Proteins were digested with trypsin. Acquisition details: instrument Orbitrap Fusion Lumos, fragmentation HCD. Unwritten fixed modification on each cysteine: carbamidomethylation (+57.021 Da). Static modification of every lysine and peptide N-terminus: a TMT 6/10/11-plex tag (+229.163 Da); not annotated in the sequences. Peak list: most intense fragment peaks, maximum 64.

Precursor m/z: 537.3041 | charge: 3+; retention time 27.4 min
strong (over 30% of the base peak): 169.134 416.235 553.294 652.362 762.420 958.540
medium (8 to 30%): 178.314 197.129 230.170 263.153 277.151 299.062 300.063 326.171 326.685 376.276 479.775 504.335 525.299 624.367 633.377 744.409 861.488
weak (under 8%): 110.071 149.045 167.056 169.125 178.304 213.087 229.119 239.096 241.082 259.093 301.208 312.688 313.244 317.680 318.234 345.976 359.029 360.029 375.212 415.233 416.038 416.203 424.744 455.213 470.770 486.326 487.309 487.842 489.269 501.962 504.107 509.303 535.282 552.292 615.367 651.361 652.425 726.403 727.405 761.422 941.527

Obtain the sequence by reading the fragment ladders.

Precursor record: m/z 537.3041 | charge 3+ | neutral mass 1608.890 Da.

With water plus a proton (19.018) as the starting point, the y ladder from the C-terminus reads:
y1 376.276: +357.258 = K(+229.16)
y2 504.335: +128.059 = Q
y3 633.377: +129.042 = E
y4 762.420: +129.043 = E
y5 861.488: +99.068 = V
y6 958.540: +97.052 = P
From the final y ion to the whole peptide (MH+): 651.36 = an unread stretch

From the N-terminus, the b series, with one proton (1.007) as its origin:
b1 301.208: +300.201 = A with the terminal +229.16
b2 416.235: +115.027 = D
b3 553.294: +137.059 = H
b4 652.362: +99.068 = V

Sequence matched: ADHVPVEEQK (theoretical mass 1608.888 Da).

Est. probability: 0.99
Peak identities:
ion	m/z
imm. H	110.07
internal-VP-CO	169.13
internal-VP	197.13
internal-VE	229.12
intact tag	230.17
internal-EE-H2O	241.08
internal-EE	259.09
b3 2+	277.15
b1	301.21
b4-H2O 2+	317.68
internal-PVE	326.17
b4 2+	326.69
b5 2+	375.21
y1	376.28
b2	416.24
b6 2+	424.74
internal-PVEE	455.21
y6-H2O 2+	470.77
y6 2+	479.78
y2-H2O	486.33
y2-NH3	487.31
b7 2+	489.27
y2	504.34
a3	525.30
b3-H2O	535.28
b3	553.29
y3-H2O	615.37
a4	624.37
y3	633.38
b4	652.36
y4-H2O	744.41
y4	762.42
y5	861.49
y6	958.54